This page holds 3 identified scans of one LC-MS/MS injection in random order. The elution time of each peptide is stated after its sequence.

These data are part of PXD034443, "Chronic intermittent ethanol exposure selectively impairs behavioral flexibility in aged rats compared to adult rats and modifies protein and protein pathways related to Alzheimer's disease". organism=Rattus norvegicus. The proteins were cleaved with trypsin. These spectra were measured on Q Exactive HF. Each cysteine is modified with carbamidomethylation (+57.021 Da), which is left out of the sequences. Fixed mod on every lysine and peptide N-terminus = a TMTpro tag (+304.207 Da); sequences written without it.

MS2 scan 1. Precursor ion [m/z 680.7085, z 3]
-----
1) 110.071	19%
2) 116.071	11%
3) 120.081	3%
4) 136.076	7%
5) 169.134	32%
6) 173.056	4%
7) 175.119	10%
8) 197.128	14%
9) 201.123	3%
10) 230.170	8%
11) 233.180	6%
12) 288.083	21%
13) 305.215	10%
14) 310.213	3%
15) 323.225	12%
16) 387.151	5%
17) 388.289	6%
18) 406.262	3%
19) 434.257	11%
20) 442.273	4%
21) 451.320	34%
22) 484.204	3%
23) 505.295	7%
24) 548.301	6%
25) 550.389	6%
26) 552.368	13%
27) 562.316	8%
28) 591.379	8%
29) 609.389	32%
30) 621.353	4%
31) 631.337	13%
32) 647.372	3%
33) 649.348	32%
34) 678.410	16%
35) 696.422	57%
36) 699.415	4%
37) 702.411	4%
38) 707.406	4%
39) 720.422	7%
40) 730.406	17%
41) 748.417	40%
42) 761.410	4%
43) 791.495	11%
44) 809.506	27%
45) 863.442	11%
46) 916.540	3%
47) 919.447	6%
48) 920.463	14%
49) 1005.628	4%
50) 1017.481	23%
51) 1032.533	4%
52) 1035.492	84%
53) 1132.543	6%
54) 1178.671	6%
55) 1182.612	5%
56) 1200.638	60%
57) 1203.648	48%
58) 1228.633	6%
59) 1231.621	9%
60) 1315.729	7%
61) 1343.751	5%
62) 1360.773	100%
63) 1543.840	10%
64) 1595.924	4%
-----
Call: EAGSVN[Deamidated]GDPVLSGTK
Match confidence: 99%
Peak annotations:
y(1) 451.320
y(2) 552.368
y(3) 609.389
y(4) 696.422
y(5) 809.506
y(7) 1005.628
b(1) 434.257
b(2) 505.295
b(3) 562.316
b(4) 649.348
b(5) 748.417
b(6) 863.442
b(7) 920.463
b(8) 1035.492
b(9) 1132.543
b(10) 1231.621
y(3)-H2O 591.379
y(4)-H2O 678.410
y(5)-H2O 791.495
b(4)-H2O 631.337
b(5)-H2O 730.406
b(8)-H2O 1017.481
a(1) 406.262
a(4) 621.353
a(5) 720.422
PV-CO internal 169.134
N[Deamidated]G internal 173.056
PV internal 197.128
LS internal 201.123
N[Deamidated]GD internal 288.083
PVL internal 310.213
VN[Deamidated]GD internal 387.151
tag ion 305.215
Retention time: 56.2 min

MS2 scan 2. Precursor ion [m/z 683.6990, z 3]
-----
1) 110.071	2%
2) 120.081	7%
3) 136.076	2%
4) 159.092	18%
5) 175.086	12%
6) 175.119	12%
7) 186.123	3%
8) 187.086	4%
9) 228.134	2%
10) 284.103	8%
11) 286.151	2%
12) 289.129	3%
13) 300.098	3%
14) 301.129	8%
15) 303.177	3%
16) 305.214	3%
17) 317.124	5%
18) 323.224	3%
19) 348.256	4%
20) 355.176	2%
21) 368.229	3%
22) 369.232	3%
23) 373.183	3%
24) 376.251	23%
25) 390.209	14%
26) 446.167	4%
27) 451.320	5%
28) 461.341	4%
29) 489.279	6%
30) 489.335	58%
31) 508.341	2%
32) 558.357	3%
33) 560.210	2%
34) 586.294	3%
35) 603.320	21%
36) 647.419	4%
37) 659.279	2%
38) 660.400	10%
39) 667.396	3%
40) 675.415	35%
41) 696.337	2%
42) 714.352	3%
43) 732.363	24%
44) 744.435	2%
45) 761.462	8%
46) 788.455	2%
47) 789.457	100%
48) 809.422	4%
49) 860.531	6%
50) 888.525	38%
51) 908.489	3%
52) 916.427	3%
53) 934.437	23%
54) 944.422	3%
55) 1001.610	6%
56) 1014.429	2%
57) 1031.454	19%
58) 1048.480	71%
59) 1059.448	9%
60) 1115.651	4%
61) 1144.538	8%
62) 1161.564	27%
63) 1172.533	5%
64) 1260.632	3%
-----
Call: AIWNVINW[Oxidation]ENVSQR
Match confidence: 90%
Peak annotations:
y(1) 175.119
y(2) 303.177
y(3) 390.209
y(4) 489.279
y(5) 603.320
y(6) 732.363
y(7) 934.437
y(8) 1048.480
y(9) 1161.564
y(10) 1260.632
b(1) 376.251
b(2) 489.335
b(3) 675.415
b(4) 789.457
b(5) 888.525
b(6) 1001.610
b(7) 1115.651
y(2)-NH3 286.151
y(3)-NH3 373.183
y(5)-NH3 586.294
y(6)-H2O 714.352
y(7)-H2O 916.427
y(8)-NH3 1031.454
y(9)-NH3 1144.538
a(1) 348.256
a(2) 461.341
a(3) 647.419
a(4) 761.462
a(5) 860.531
IN internal 228.134
NW[Oxidation]-CO internal 289.129
WN internal 301.129
NW[Oxidation] internal 317.124
NW[Oxidation]E internal 446.167
NW[Oxidation]EN internal 560.210
imm W 159.092
tag ion 305.214
Retention time: 86.6 min

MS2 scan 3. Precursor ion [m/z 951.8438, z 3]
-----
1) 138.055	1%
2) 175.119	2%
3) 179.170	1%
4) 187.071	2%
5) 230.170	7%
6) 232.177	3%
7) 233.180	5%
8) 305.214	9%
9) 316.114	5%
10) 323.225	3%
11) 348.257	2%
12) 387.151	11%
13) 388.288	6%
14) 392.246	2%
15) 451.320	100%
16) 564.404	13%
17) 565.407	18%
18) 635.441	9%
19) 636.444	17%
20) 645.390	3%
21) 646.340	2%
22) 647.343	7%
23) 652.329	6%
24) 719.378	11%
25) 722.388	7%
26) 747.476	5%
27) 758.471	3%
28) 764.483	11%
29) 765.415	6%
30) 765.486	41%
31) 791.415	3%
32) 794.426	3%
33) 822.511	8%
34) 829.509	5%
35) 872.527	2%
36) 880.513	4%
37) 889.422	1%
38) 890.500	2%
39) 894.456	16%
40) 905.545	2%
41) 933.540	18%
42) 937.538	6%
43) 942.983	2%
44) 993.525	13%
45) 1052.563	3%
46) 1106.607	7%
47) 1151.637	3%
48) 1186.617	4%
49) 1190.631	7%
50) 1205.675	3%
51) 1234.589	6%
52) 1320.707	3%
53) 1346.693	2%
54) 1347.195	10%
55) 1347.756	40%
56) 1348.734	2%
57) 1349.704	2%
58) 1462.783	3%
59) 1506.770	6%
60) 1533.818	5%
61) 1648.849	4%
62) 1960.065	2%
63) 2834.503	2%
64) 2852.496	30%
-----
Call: SMEIEVLVDADPVVDN[Deamidated]SQKR
Match confidence: 99%
Peak annotations:
y(1) 175.119
y(4) 822.511
y(5) 937.538
y(6) 1052.563
y(7) 1151.637
y(9) 1347.756
y(10) 1462.783
y(11) 1533.818
y(12) 1648.849
y(15) 1960.065
b(1) 392.246
b(3) 652.329
b(4) 765.415
b(5) 894.456
b(6) 993.525
b(7) 1106.607
b(8) 1205.675
b(9) 1320.707
b(11) 1506.770
tag ion 305.214
Retention time: 82.8 min